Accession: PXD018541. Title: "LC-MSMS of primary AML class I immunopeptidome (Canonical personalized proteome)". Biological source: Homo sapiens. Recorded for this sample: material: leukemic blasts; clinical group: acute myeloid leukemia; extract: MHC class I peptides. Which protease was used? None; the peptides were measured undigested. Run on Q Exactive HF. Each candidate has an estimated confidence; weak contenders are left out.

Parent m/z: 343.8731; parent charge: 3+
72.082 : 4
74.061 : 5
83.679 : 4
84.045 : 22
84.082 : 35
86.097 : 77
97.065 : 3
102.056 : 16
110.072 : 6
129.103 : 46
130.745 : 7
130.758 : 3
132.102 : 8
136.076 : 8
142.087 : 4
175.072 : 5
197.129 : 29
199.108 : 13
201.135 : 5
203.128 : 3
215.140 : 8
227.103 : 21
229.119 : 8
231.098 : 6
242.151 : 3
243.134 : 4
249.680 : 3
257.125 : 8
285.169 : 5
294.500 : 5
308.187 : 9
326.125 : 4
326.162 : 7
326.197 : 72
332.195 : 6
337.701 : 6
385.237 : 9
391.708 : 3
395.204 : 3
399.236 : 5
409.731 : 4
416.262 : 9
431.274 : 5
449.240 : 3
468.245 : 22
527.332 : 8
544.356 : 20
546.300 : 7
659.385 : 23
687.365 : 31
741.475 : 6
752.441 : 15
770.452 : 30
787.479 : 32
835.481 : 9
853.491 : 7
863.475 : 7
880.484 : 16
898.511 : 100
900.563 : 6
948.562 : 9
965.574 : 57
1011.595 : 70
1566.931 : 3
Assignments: y1 132.102; y3 416.262; y4 544.356; y5 659.385; y6 787.479; y7 900.563; b2 243.134; b6 770.452; b7 898.511; y2-18 242.151; y3-17 399.236; y4-17 527.332; y6-18^2 385.237; b4-18 468.245; b6-18 752.441; a1 102.056; a2 215.140; RQ internal 285.169; immonium E-18 84.045; immonium K-17 84.082; immonium L/I 86.097
Leading candidate: EIKDKRQL, 99%
Formula: C44H80N14O14; Monoisotopic mass: 1028.5978 Da; Explained intensity: 46%; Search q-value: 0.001; Source protein: CCR4-NOT transcription complex subunit 3 (CNOT3, O75175); Location: 70-77; Protein's organism: Homo sapiens; Stretches of unproven order: none